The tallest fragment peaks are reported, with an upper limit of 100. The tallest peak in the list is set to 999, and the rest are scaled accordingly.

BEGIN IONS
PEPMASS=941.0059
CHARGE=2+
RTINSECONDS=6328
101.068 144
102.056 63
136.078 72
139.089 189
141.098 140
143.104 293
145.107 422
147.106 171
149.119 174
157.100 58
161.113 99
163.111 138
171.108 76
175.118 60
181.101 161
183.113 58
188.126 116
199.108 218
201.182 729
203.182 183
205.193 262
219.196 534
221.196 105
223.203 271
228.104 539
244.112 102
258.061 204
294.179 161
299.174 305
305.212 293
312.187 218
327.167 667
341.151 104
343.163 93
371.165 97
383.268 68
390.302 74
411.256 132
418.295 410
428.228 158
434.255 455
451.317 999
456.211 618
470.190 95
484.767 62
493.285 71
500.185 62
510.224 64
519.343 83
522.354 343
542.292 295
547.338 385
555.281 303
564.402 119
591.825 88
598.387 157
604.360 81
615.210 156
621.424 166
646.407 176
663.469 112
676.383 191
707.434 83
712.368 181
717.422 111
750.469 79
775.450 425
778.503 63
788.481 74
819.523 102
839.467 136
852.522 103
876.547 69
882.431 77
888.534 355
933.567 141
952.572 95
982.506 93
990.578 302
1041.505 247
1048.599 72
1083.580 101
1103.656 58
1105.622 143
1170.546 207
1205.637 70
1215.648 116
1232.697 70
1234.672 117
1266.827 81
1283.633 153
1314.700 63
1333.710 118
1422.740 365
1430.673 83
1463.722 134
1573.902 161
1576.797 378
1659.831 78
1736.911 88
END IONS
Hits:
* (+304.21)-IEEYSDEIFK(+304.21) (99%)
PTMs: an iTRAQ 8-plex tag on the N-terminus and an iTRAQ 8-plex tag on K10; Calculated mass: 1880.0029 Da; Precursor error: -3.0 ppm; Backbone bonds with an ion: 7 of 9; Stretches of unproven order: Y4-D6
What each peak is: [(451.32, "y1"), (598.39, "y2"), (1205.64, "y7"), (1463.72, "y9"), (418.30, "b1"), (547.34, "b2"), (676.38, "b3"), (1041.51, "b6"), (1170.55, "b7"), (1283.63, "b8"), (390.30, "a1"), (519.34, "a2"), (102.06, "imm E"), (136.08, "imm Y"), (305.21, "cleaved tag")]

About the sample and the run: The study covers Lupinus albus and Lupinus mutabilis. Sample conditions: material: embryonic axes; time: 96 h in vitro culture; medium: Heller medium. Digestion protease: trypsin. The instrument was Q Exactive.